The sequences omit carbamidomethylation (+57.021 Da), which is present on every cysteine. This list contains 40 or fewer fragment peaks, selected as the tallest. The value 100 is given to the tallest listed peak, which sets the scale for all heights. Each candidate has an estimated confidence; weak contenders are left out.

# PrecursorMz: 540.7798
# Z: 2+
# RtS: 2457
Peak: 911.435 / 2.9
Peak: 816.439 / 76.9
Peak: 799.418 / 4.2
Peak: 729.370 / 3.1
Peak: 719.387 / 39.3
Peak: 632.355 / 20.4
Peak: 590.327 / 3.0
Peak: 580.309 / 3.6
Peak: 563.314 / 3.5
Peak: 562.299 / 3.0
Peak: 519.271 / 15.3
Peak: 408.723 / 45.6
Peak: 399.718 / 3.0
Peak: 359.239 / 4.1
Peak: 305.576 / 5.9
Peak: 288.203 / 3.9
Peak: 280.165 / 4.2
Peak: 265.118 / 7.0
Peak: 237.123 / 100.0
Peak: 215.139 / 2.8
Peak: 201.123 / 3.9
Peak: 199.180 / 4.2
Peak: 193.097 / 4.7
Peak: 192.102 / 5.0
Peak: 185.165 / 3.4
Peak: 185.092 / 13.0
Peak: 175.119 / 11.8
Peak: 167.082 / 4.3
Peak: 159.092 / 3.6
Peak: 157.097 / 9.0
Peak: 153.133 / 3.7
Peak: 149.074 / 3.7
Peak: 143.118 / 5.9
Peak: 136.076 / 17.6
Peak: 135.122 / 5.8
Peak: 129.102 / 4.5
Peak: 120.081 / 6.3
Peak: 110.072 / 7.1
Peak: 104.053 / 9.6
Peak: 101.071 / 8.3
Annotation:
- 175.119: y_1 +R
- 288.203: y_2 +L
- 359.239: y_3 +A
- 519.271: y_4 +C
- 632.355: y_5 +L
- 719.387: y_6 +S
- 816.439: y_7 +P
- 408.723: y_7^2+
- 265.118: b_2 +TY
- 799.418: y_7-NH3
- 399.718: y_7-H2O^2+
- 237.123: a_2
- 157.097: internal PS-CO
- 167.082: internal PS-H2O
- 185.092: internal PS
- 201.123: internal SL
- 136.076: imm Y
Plausible peptides:
1. TYPSLCALR, secure, 99%
Elemental formula: C47H77N13O14S; Calculated mass: 1079.5434 Da; Share of listed intensity explained: 78%

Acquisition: The biological material was derived from Mus musculus. Conditions of this sample: treatment: pulsed SILAC heavy lysine diet. Proteins were proteolysed with trypsin. Method used for fragmentation: HCD.